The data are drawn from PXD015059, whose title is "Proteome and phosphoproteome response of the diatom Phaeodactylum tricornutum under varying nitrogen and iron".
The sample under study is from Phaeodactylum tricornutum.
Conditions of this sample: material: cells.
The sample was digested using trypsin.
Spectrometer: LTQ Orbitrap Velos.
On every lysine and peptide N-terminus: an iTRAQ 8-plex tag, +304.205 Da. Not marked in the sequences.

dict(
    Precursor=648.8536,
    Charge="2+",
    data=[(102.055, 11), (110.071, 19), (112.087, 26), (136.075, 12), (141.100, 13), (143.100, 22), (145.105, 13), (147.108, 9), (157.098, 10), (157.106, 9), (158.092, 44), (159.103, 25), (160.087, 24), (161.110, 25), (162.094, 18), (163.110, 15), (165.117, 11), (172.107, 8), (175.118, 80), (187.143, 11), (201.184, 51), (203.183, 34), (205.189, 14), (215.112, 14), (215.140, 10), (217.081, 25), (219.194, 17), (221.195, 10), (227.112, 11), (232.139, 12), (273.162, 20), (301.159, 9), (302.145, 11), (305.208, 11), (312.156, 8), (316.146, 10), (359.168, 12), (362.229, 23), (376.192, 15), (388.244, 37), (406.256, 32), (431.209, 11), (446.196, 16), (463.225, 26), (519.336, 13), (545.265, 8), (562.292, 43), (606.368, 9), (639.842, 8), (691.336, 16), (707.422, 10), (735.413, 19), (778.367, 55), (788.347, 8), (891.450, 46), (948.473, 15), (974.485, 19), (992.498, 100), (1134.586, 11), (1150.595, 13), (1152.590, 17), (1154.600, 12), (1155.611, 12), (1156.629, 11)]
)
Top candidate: TISEVSGSGR (almost certain)
Modified residues: only the fixed ones | Molecular formula: C46[13C]7H93N16[15N]O20 | Monoisotopic mass: 1295.6988 Da | Precursor mass error: -4.7 ppm | Matched intensity: 43% | From protein: Large ribosomal subunit protein uL4m (PTTT1_LOCUS29714, A0A8J9SYT8) | Species: Phaeodactylum tricornutum | Stretches of unproven order: G7-S8
Annotated peaks:
mz,ion
175.12,y1
778.37,y8
891.45,y9
158.09,y1-17
562.29,y6
406.26,b1
112.09,imm(R-17)
463.23,y5
735.41,b4
446.20,y5-17
691.34,y7
376.19,y4
215.11,y2-17
519.34,b2
359.17,y4-17
232.14,y2
102.06,imm(E)
302.15,y3-17
316.15,internal-SEV
707.42,a4
301.16,y3-18
606.37,b3
157.11,y1-18
545.27,y6-17
639.84,p-18^2+